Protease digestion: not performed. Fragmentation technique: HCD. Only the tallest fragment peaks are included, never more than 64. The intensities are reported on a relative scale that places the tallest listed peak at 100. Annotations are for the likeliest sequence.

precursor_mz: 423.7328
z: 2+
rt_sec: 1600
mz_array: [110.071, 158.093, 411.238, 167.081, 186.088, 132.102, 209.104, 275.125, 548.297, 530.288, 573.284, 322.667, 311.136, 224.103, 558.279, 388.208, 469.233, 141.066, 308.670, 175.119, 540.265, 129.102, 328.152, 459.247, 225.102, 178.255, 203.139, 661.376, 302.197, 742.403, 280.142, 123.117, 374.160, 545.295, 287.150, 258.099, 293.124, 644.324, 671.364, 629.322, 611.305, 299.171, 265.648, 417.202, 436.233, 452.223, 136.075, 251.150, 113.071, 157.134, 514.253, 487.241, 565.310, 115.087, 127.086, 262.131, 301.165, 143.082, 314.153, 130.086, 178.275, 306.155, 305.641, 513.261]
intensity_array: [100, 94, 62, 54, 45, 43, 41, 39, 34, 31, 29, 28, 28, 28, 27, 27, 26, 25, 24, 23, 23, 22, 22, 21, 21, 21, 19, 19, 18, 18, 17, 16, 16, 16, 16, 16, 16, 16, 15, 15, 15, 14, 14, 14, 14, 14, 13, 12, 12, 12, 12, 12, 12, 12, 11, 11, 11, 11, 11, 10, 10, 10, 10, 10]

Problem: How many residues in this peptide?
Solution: Its length is 8 residues.

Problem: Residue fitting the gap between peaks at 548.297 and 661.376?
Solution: With a residue mass of 113.084, leucine or isoleucine (L/I) matches the gap of 113.079.

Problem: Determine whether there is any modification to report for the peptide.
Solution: No, nothing to report.

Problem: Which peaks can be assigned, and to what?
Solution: 110.071 (H immonium) | 158.093 (a2) | 411.238 (y4) | 186.088 (b2) | 132.102 (y1) | 548.297 (y5) | 573.284 (b5) | 322.667 (b6(2+)) | 388.208 (internal LHH) | 459.247 (internal ALHH) | 203.139 (y2) | 661.376 (y6) | 280.142 (internal HAA) | 545.295 (a5) | 287.150 (b5(2+)) | 644.324 (b6) | 299.171 (b3) | 417.202 (internal HHAA) | 436.233 (b4) | 314.153 (b6-NH3(2+))

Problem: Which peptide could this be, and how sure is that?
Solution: NALHHAAL
Assignment confidence: 99%
Lower-ranked matches: none found